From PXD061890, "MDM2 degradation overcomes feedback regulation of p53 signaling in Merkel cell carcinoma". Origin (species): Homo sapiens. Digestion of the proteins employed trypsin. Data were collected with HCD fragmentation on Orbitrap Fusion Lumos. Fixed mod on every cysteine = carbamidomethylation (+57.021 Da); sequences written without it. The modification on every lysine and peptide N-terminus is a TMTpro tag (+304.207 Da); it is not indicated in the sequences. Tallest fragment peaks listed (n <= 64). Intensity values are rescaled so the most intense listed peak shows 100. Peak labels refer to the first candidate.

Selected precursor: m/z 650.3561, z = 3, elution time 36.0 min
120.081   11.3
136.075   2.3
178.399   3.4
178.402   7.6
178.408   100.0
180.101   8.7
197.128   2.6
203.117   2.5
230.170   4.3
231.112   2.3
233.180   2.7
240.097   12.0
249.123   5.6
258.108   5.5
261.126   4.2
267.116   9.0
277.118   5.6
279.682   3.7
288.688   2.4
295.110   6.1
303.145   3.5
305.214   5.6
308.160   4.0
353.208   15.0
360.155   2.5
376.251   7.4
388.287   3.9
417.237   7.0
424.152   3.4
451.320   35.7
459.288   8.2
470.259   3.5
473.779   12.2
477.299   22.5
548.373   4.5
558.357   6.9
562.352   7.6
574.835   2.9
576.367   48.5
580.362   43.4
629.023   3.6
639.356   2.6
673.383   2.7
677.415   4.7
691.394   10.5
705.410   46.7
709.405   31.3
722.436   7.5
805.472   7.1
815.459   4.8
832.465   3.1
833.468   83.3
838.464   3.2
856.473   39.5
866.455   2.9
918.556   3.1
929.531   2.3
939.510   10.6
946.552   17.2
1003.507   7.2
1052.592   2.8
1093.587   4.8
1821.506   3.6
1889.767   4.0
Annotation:
451.320  y1
580.362  y2
709.405  y3
856.473  y4
1003.507  y5
376.251  b1
477.299  b2
576.367  b3
705.410  b4
833.468  b5
946.552  b6
1093.587  b7
562.352  y2-18
691.394  y3-18
838.464  y4-18
939.510  y5-64
1052.592  y6-64
459.288  b2-18
558.357  b3-18
815.459  b5-18
929.531  b6-17
548.373  a3
677.415  a4
805.472  a5
918.556  a6
629.023  precursor-64^3
240.097  int(EQ-18)
249.123  int(FE-28)
258.108  int(EQ)
261.126  int(LM(ox))
267.116  int(M(ox)F-28)
277.118  int(FE)
295.110  int(M(ox)F)
424.152  int(M(ox)FE)
470.259  int(VEQL)
120.081  imm F
305.214  intact tag
Putative IDs:
- ATVEQLM(ox)FEEK (very strong, 99%)
Modifications: oxidation on M7
Calculated mass: 1948.0473 Da
Mass error: -0.4 ppm
Bond coverage: 10 of 10
From protein: Rab GTPase-binding effector protein 1 (RABEP1, Q15276)
Organism: Homo sapiens
Measured neutral mass: 1948.046 Da
Order not shown by the fragments: none